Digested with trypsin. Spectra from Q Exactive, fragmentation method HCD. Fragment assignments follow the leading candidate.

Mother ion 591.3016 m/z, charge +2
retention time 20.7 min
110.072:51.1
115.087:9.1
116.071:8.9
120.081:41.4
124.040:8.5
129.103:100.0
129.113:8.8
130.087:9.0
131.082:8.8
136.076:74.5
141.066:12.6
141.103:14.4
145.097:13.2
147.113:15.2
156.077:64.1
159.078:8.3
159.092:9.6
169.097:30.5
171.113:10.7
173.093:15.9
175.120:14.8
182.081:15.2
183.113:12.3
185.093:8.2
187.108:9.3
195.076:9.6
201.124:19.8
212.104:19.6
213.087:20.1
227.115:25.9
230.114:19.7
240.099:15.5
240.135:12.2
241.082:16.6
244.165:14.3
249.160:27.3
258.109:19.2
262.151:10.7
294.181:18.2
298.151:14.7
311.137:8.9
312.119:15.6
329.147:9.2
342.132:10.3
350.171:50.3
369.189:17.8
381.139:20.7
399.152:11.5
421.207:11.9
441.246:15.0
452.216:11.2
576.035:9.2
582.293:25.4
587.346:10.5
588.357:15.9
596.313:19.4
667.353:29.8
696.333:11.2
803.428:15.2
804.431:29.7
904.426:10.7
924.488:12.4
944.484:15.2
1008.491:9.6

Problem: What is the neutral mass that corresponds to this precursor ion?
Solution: 1180.589 Da. Working: subtract the proton mass 1.00728 from the m/z, then multiply by 2.

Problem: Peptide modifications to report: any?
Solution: Nope.

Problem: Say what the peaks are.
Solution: y1 (156.077); y2 (227.115); y3 (298.151); y4 (369.189); y7 (596.313); y8 (667.353); y11 (924.488); b2 (258.109); b3 (329.147); b2-H2O (240.099); b2-NH3 (241.082); b3-H2O (311.137); b3-NH3 (312.119); b4-NH3 (399.152); b8-H2O (696.333); a2 (230.114); precursor-H2O++ (582.293); imm H (110.072)

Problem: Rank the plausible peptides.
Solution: QEASVAGAVAAAH
Assignment confidence: 99%
Other possibilities: none

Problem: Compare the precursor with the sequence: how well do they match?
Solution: Referenced to the computed m/z of 591.2991, the error is +4.2 ppm.